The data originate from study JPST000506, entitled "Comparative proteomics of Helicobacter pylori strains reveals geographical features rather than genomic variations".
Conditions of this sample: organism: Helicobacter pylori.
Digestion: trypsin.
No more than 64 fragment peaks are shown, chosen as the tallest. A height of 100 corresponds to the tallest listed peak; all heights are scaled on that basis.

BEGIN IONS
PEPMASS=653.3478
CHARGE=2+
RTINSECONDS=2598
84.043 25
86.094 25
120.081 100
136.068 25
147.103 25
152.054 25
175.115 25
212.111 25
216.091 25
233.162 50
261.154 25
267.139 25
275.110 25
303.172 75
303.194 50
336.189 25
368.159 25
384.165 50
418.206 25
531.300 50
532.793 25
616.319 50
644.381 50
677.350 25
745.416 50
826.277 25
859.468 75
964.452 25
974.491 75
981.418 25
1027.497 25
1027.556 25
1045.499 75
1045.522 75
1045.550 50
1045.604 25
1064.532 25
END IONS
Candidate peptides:
- FIADNTLIDQR | confident, 99%
Calculated monoisotopic mass: 1304.6725 Da; Precursor error: +6.6 ppm; Matched intensity: 47%; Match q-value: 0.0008
Fragment matches: 84.043 immonium Q-NH3, 86.094 immonium L/I, 120.081 immonium F, 175.115 y(1), 233.162 a(2), 303.172 y(2), 418.206 y(3), 644.381 y(5), 745.416 y(6), 859.468 y(7), 974.491 y(8), 1027.497 y(9)-H2O, 1045.522 y(9)